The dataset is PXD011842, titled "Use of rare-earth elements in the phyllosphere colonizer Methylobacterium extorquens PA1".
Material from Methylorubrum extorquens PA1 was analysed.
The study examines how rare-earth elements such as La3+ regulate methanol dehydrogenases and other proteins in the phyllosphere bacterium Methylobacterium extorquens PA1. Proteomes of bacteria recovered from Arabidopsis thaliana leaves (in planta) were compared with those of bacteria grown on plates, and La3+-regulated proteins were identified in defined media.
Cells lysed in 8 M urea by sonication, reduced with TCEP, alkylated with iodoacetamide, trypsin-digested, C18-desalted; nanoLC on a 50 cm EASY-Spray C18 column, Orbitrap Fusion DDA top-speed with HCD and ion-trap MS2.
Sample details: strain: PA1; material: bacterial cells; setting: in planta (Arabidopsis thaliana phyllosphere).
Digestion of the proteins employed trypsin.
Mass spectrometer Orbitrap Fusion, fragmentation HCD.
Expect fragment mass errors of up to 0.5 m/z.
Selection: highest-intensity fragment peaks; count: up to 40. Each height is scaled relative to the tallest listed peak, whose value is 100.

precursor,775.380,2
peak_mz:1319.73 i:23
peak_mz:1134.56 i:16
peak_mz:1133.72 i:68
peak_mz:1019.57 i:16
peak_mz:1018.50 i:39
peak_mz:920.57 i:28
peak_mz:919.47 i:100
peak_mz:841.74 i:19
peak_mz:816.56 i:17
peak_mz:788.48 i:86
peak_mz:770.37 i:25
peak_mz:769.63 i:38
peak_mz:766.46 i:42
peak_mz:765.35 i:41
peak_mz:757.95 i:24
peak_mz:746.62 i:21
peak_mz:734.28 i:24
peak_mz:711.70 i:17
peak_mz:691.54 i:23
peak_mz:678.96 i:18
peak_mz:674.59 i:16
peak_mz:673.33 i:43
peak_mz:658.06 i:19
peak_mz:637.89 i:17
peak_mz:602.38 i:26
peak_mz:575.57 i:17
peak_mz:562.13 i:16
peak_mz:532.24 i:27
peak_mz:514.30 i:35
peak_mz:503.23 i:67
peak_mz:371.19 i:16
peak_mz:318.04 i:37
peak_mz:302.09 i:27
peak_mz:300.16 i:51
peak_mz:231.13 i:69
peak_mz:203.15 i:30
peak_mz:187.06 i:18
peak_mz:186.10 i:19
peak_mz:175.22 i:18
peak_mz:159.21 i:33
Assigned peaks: 175.22 (y1); 203.15 (a2); 231.13 (b2); 300.16 (b3-H2O); 318.04 (b3); 503.23 (y5); 514.30 (b5-H2O); 532.24 (b5); 602.38 (y6); 673.33 (y7); 766.46 (prec-H2O 2+); 770.37 (y8-H2O); 788.48 (y8); 919.47 (y9); 920.57 (y9 13C); 1018.50 (y10); 1019.57 (y10 13C); 1133.72 (y11); 1134.56 (y11 13C); 1319.73 (y13)
Leading candidate: TESVDVMDAVGSAIR
Confidence in the match: high, 99%
Close rivals: none
Monoisotopic mass: 1548.7454 Da
Intensity explained: 66%
Bond coverage: 10 of 14
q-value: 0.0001
Neutral mass: 1548.745 Da
Order not shown by the fragments: T1-E2, G11-I14